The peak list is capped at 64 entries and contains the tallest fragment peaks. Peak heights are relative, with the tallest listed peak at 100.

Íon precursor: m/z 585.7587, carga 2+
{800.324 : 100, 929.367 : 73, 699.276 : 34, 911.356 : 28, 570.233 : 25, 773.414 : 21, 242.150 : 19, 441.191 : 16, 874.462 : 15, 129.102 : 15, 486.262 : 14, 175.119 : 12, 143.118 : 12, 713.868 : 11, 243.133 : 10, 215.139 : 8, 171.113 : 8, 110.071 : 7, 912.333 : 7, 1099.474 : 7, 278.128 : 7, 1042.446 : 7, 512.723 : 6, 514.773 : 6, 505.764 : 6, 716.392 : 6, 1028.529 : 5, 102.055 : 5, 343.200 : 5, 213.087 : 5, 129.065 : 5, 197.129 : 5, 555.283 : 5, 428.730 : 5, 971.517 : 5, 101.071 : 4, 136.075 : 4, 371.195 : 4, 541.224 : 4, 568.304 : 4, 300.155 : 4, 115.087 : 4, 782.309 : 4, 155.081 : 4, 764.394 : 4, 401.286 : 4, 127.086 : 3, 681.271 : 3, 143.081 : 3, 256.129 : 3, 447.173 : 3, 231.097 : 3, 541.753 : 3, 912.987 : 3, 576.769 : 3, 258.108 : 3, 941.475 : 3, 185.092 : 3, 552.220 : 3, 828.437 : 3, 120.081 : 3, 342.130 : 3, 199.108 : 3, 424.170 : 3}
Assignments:
ion	m/z
y1	175.119
y2	278.128
y3	441.191
y4	570.233
y5	699.276
y6	800.324
y7	929.367
y8	1042.446
y9	1099.474
b2	129.065
b3	242.150
b4	371.195
y4-H2O	552.220
y5-H2O	681.271
y6-H2O	782.309
y7-H2O	911.356
y7-NH3	912.333
y8-H2O++	512.723
a2	101.071
a4	343.200
internal GL-CO	143.118
internal GL	171.113
internal ET-H2O	213.087
internal LE-CO	215.139
internal ET	231.097
internal LE	243.133
internal GLE	300.155
E immonium	102.055
Y immonium	136.075
Sequence: AGLETEEYCR
Conf.: high
Modifications: none
Formula: C48H75N13O19S
Calculated mass: 1169.5023 Da
Matched intensity: 69%
Backbone bonds with an ion: 9 of 9
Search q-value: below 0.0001
Organism: Akkermansia muciniphila
Measured neutral mass: 1169.503 Da
Order not fixed by the main ion series: none
Another precursor seems to contribute: AAGPTGEADIIR/2 at m/z 585.81, with b2 143.081, y3 401.286, y6 716.392, y7 773.414, y8 874.462, y9 971.517

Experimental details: The origin of the sample is Akkermansia muciniphila ATCC BAA-835. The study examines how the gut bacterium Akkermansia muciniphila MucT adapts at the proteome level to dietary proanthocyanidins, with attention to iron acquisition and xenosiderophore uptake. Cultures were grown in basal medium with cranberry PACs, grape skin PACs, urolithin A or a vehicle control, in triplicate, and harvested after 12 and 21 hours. Sample details: strain: MucT (ATCC BAA-835); material: cells; medium: basal medium; treatment: vehicle control; time: 12 h. Proteins were subjected to digestion with trypsin. Measured on Orbitrap Exploris 480 (HCD).